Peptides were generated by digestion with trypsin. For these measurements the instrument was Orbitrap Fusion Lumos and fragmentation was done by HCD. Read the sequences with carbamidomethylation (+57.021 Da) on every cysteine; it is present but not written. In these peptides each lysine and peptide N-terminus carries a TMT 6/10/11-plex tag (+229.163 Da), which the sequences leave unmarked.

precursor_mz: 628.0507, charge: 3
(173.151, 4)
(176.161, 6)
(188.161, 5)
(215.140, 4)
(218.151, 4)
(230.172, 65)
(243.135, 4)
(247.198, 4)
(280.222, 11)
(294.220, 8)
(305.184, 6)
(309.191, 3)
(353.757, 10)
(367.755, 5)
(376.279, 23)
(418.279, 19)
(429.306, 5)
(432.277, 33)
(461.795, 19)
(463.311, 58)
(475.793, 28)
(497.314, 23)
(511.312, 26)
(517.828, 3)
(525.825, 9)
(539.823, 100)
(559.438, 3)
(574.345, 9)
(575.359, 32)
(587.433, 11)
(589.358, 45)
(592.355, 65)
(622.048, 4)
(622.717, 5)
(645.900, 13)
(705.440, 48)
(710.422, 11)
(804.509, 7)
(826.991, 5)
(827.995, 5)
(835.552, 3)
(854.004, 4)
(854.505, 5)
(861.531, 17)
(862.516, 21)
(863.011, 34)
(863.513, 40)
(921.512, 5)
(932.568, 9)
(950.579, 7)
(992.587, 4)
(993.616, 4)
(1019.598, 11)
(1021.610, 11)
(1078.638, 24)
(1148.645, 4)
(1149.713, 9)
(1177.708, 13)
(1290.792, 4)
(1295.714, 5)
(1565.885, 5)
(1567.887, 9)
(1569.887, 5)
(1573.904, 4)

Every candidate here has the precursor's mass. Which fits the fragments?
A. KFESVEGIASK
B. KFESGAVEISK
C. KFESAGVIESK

Selected: C, KFESAGVIESK. For the b and y ions, the match counts are 13 for A, 19 for B and 25 for C.

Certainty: very high
Fragment annotation:
- internal IE-CO, 215.140
- intact tag, 230.172
- internal IE, 243.135
- b1^2+, 294.220
- b2^2+, 367.755
- y1, 376.279
- b3^2+, 432.277
- y2, 463.311
- b4^2+, 475.793
- b5^2+, 511.312
- b6^2+, 539.823
- a1, 559.438
- y3-H2O, 574.345
- b1, 587.433
- b7^2+, 589.358
- y3, 592.355
- p-H2O^3+, 622.048
- b8^2+, 645.900
- y4, 705.440
- b9^2+, 710.422
- y5, 804.509
- a3, 835.552
- y6, 861.531
- y7, 932.568
- b4, 950.579
- a5, 993.616
- y8, 1019.598
- b5, 1021.610
- b6, 1078.638
- y9, 1148.645
- a7, 1149.713
- b7, 1177.708
- b8, 1290.792
- y10, 1295.714